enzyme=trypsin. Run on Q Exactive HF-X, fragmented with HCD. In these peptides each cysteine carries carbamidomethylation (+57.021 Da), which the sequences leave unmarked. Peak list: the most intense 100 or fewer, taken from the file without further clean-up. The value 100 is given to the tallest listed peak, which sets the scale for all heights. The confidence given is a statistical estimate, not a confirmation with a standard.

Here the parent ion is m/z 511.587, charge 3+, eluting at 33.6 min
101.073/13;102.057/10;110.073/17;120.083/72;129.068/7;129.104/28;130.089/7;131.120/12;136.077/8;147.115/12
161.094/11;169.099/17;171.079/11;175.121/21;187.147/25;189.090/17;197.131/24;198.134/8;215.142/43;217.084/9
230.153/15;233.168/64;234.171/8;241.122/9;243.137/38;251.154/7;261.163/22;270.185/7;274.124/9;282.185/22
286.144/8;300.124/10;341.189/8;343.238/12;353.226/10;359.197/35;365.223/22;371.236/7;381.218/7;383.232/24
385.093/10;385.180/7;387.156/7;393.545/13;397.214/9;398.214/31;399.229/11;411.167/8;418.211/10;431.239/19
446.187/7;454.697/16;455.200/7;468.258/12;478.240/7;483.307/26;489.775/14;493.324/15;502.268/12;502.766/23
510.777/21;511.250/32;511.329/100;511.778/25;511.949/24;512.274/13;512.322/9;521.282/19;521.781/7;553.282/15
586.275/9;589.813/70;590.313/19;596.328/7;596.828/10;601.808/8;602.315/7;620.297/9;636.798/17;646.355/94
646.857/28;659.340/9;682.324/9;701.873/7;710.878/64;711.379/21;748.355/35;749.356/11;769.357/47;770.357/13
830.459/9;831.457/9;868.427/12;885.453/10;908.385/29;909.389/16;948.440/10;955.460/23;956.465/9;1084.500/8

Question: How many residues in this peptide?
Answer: 14 residues in total.

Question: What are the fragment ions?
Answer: y1 +K = 147.115, y3 +PD = 359.197, y5 +GH = 553.282, y6 +E = 682.324, y7 +S = 769.357, y7++ = 385.180, y8 +V = 868.427, y9 +S = 955.460, y9++ = 478.240, y10 +E = 1084.500, y11++ +S = 586.275, y12++ +T = 636.798, b2 +LF = 261.163, y1-H2O = 129.104, y1-NH3 = 130.089, y3-H2O = 341.189, b4-H2O = 431.239, a2 = 233.168, int. SEGH = 411.167, E immonium = 102.057, H immonium = 110.073, F immonium = 120.083, a2 M+1 = 234.171, y7 M+1 = 770.357, y9 M+1 = 956.465

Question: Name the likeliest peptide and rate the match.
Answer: LFTSESVSEGHPDK
P(correct): 99%

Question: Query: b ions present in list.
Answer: b2.

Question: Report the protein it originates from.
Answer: S-adenosylmethionine synthase (metK, A0AAW8RH45, Carnobacterium divergens), residues 6 to 19 (other genes whose proteins hold it: 2).

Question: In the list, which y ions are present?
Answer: y1, y3, y5, y6, y7, y8, y9, y10, y11 and y12.

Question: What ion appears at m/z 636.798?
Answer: For m/z 636.798, the assignment is y12++: the last 12 residues (TSESVSEGHPDK), charge 2+.